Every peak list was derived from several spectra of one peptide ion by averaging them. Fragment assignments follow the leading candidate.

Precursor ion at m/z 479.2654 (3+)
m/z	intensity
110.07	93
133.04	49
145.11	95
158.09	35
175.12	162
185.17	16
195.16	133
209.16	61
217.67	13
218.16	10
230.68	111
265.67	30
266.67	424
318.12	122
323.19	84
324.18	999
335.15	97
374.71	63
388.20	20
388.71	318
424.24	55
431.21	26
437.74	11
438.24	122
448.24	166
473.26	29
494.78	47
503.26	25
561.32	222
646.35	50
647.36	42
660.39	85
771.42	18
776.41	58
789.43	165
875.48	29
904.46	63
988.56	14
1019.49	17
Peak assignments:
mz,ion
175.12,y1 +R
335.15,y2 +C[Carbamidomethyl]
448.24,y3 +I
561.32,y4 +L
660.39,y5 +V
789.43,y6 +E
904.46,y7 +D
1019.49,y8 +D
209.16,b1^2+ +[iTRAQ4plex]-K[iTRAQ4plex]
266.67,b2^2+ +D
647.36,b3 +D
324.18,b3^2+
776.41,b4 +E
388.71,b4^2+
875.48,b5 +V
438.24,b5^2+
988.56,b6 +L
494.78,b6^2+
158.09,y1-NH3
318.12,y2-NH3
431.21,y3-NH3
771.42,y6-H2O
473.26,precursor-H2O^3+
133.04,imm C(cam)
145.11,tag ion
Proposed sequence: [iTRAQ4plex]-K[iTRAQ4plex]DDEVLIC[Carbamidomethyl]R 0.99
Chemical formula: C55[13C]6H106N16[15N]2O19S
Calculated monoisotopic mass: 1434.7744 Da
Order not fixed by the main ion series: none

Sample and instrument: The sample comes from Plasmodium falciparum. The fragmentation method was HCD.